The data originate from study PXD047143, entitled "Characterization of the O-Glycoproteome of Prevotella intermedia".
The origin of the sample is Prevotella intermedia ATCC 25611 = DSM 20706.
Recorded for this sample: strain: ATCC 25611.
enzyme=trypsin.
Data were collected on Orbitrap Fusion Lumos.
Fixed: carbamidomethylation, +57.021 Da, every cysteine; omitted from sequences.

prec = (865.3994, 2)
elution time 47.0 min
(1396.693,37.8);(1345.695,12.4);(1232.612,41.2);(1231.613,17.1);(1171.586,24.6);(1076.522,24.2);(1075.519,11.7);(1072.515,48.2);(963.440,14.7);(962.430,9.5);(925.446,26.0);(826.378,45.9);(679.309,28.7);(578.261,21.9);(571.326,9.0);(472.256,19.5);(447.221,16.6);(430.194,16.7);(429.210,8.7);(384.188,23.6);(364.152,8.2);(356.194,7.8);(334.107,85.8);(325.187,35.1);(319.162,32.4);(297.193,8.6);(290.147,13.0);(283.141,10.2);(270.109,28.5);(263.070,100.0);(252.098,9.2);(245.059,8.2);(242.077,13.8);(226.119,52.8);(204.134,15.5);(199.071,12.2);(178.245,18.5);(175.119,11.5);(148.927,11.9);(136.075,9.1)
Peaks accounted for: 204.134 y2 +GK; 319.162 y3 +N[Deamidated]; 447.221 y4 +Q; 578.261 y5 +M; 679.309 y6 +T; 826.378 y7 +F; 925.446 y8 +V; 1072.515 y9 +F; 1171.586 y10 +V; 1396.693 y12 +PQ; 263.070 b2 +M[Oxidation]D; 334.107 b3 +A; 429.210 y4-H2O; 430.194 y4-NH3; 199.071 b2-CH4SO; 245.059 b2-H2O; 270.109 b3-CH4SO; 226.119 PQ internal; 325.187 PQV internal; 472.256 PQVF internal; 571.326 PQVFV internal
Best candidate: M[Oxidation]DAPQVFVFTMQN[Deamidated]GK
Match confidence: 0.99
Modifications: oxidation on M1 and deamidation on N13
Formula: C76H116N18O24S2
Calculated monoisotopic mass: 1728.7851 Da
Mass error: -0.5 ppm
Explained intensity: 71%
Observed mass: 1728.784 Da
Residues whose order the peaks leave open: M1-D2, P4-Q5, G14-K15